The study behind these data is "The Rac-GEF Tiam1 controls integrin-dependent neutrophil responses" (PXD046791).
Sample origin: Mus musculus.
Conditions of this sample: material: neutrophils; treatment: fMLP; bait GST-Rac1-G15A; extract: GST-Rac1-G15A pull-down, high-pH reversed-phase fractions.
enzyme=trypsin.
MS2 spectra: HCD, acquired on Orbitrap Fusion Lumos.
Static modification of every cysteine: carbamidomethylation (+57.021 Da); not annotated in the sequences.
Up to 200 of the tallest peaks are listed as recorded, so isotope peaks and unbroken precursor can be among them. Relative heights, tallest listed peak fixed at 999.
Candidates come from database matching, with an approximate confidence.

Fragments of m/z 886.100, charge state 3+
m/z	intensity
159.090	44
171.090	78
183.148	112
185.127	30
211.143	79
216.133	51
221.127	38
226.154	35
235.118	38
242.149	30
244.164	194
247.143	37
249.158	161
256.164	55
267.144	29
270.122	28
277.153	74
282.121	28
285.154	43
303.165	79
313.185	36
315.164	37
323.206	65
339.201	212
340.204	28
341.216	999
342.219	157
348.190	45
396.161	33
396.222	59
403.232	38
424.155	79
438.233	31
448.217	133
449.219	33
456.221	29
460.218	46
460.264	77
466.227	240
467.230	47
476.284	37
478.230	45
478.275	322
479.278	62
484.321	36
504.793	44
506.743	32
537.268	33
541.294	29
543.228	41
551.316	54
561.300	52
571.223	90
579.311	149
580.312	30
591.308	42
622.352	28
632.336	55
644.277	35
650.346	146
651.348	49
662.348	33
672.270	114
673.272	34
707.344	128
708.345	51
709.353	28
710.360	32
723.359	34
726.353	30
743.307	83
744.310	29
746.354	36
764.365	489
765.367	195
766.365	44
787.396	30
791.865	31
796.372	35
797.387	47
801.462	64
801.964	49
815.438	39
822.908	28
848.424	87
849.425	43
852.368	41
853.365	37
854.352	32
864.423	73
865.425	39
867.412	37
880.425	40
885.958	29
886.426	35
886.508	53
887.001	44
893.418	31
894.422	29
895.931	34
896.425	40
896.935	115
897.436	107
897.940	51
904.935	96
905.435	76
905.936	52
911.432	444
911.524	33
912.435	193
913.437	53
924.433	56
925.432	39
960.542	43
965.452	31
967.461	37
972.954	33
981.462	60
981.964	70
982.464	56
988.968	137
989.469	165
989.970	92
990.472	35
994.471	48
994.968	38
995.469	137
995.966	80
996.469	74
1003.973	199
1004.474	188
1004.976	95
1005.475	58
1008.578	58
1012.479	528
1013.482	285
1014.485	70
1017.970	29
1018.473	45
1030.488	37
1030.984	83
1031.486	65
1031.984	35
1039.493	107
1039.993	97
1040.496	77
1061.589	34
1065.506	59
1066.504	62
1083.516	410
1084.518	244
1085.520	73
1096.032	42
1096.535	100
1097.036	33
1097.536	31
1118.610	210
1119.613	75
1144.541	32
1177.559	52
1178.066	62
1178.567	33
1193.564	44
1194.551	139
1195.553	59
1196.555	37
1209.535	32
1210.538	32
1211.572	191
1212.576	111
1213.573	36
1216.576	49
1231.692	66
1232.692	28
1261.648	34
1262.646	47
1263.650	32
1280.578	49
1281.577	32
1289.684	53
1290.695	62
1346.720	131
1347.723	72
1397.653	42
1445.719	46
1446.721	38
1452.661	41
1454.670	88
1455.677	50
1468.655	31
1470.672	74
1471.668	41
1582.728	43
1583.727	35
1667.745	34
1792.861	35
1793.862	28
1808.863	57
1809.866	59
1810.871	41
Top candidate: unidentified
Neutral mass: 2655.278 Da